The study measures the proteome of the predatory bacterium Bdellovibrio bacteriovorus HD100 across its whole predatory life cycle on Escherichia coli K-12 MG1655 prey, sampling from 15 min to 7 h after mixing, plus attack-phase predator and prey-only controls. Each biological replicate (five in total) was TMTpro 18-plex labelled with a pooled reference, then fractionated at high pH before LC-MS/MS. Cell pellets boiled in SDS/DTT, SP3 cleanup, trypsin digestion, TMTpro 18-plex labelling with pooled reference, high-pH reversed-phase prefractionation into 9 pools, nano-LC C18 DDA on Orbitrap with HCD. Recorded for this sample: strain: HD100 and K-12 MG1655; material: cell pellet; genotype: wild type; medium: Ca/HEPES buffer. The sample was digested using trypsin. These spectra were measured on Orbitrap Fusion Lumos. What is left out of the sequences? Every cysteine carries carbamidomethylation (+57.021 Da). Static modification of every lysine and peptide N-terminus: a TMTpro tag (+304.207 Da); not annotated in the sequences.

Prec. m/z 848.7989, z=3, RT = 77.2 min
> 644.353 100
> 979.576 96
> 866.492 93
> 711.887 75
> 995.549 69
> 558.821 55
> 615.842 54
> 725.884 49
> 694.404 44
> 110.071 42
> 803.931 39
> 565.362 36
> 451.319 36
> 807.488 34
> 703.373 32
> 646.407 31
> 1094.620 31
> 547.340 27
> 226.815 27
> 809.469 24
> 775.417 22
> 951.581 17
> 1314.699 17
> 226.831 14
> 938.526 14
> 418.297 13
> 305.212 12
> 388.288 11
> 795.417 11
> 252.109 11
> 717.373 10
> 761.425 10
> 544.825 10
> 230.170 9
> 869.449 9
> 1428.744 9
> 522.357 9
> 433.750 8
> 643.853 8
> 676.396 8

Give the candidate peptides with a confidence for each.
LEVYGIHNGYVGMIENK
Probability correct: 99%
Close rivals: none close

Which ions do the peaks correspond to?
644.353,b9 2+
979.576,b6
866.492,b5
995.549,y6
558.821,b7 2+
615.842,b8 2+
725.884,b10 2+
694.404,y3
110.071,H immonium
803.931,b12 2+
565.362,y2
451.319,y1
807.488,y4
646.407,b3
1094.620,y7
547.340,b2
809.469,b4
775.417,b11 2+
951.581,a6
1314.699,y9
938.526,y5
418.297,b1
305.212,whole tag
795.417,b12-NH3 2+
252.109,int HN
717.373,b10-NH3 2+
869.449,b13 2+
1428.744,y10
676.396,y3-H2O

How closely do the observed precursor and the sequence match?
With a calculated m/z of 848.7974, the error comes to +1.8 ppm.